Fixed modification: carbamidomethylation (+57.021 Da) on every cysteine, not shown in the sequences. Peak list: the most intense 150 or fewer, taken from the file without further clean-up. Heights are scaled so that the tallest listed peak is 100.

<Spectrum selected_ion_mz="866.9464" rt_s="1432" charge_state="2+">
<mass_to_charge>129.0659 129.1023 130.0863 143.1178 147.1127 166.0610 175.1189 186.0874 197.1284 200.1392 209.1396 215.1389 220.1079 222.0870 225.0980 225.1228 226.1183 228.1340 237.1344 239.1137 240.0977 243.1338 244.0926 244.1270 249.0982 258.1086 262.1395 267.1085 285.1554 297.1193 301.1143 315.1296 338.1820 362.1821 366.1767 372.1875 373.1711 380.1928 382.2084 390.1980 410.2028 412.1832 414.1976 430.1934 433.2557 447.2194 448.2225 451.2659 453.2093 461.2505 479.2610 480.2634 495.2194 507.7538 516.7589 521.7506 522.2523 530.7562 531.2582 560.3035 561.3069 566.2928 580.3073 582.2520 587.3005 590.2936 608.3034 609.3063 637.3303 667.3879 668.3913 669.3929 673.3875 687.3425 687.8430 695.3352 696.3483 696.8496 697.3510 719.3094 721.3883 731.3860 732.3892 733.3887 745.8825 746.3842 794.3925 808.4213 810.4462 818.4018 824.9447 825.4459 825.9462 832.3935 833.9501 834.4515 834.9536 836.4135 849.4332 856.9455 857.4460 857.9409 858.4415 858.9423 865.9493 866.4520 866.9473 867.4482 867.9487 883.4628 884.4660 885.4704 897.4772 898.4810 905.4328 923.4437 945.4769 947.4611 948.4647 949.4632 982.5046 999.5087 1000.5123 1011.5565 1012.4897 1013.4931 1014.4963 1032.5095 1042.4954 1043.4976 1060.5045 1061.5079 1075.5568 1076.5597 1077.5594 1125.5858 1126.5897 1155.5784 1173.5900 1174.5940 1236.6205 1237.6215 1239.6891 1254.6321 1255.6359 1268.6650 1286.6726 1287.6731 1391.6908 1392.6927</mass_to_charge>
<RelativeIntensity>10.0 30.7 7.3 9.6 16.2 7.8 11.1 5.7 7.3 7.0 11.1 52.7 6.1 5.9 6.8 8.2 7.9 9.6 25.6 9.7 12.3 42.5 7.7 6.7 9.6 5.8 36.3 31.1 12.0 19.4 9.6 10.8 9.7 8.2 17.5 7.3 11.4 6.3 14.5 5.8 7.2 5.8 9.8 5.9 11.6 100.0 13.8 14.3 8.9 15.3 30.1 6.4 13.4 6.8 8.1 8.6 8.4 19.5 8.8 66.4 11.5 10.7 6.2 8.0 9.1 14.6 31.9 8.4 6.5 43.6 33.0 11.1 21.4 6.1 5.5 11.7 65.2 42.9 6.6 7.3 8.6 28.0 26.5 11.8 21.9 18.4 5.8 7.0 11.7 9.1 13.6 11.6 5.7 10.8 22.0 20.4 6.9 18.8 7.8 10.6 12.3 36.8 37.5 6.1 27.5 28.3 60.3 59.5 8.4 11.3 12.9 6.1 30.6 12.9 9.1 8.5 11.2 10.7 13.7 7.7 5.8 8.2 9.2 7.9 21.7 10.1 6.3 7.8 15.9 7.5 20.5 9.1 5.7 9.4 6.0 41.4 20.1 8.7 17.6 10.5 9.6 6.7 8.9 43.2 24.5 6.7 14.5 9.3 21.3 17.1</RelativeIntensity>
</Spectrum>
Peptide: EIVHELDSHIIGQDK
Estimated confidence: 0.99
Close rivals: n/a
PTMs: none; Molecular formula: C75H121N21O26; Precursor error: -0.5 ppm; Explained intensity: 68%; Backbone bonds with an ion: 13 of 14; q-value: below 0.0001; Source protein: ATP-dependent protease ATPase subunit HslU (hslU, B6EML9); Residues: 8-22; Species: Aliivibrio salmonicida; Residues the ladder does not order: E1-I2
Assignments:
y1 +K: 147.11
y2 +D: 262.14
y3 +Q: 390.20
y4 +G: 447.22
y5 +I: 560.30
y6 +I: 673.39
y7 +H: 810.45
y8 +S: 897.48
y10 +LD: 1125.59
y11 +E: 1254.63
y12 +H: 1391.69
y12²⁺: 696.35
y13²⁺ +V: 745.88
b2 +EI: 243.13
b4 +VH: 479.26
b5 +E: 608.30
b6 +L: 721.39
b7 +D: 836.41
b8 +S: 923.44
b9 +H: 1060.50
b9²⁺: 530.76
b10 +I: 1173.59
b10²⁺: 587.30
b11 +I: 1286.67
y1-H2O: 129.10
y1-NH3: 130.09
y2-H2O: 244.13
y3-H2O: 372.19
y3-NH3: 373.17
y4-NH3: 430.19
y11-H2O: 1236.62
y12-H2O²⁺: 687.34
b2-H2O: 225.12
b4-H2O: 461.25
b5-H2O: 590.29
b7-H2O: 818.40
b8-H2O: 905.43
b9-H2O: 1042.50
b9-H2O²⁺: 521.75
b10-H2O: 1155.58
b11-H2O: 1268.67
a2: 215.14
a4: 451.27
a5: 580.31
a7: 808.42
a9: 1032.51
p-H2O²⁺: 857.94
p²⁺: 866.95
int(GQ): 186.09
int(VH-CO): 209.14
int(SH): 225.10
int(VH): 237.13
int(HE-CO): 239.11
int(QD): 244.09
int(HE-H2O): 249.10
int(HE): 267.11
int(GQD): 301.11
int(SHI): 338.18
int(HEL-H2O): 362.18
int(VHE): 366.18
int(HEL): 380.19
int(IGQD): 414.20
int(LDSH): 453.21
int(HELD): 495.22
y4 iso1: 448.22
b4 iso1: 480.26
b9-H2O²⁺ iso1: 522.25
b9²⁺ iso1: 531.26
y5 iso1: 561.31
b5 iso1: 609.31
y12-H2O²⁺ iso1: 687.84
y12²⁺ iso1: 696.85
y12²⁺ iso2: 697.35
y13²⁺ iso1: 746.38
p-H2O²⁺ iso1: 858.44
p-H2O²⁺ iso2: 858.94
p²⁺ iso1: 867.45
p²⁺ iso2: 867.95
y8 iso1: 898.48
b9-H2O iso1: 1043.50
b9 iso1: 1061.51
y10 iso1: 1126.59
b10 iso1: 1174.59
y11-H2O iso1: 1237.62
y11 iso1: 1255.64
b11 iso1: 1287.67
y12 iso1: 1392.69

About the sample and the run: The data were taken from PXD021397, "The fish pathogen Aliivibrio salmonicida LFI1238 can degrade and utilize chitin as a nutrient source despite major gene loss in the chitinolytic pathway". Material from Aliivibrio salmonicida LFI1238 was analysed. Sample conditions: strain: LFI1238; medium: minimal medium with 1% beta-chitin as sole carbon source; time: mid-exponential phase. Digestion: trypsin. Acquisition details: instrument Q Exactive, fragmentation HCD.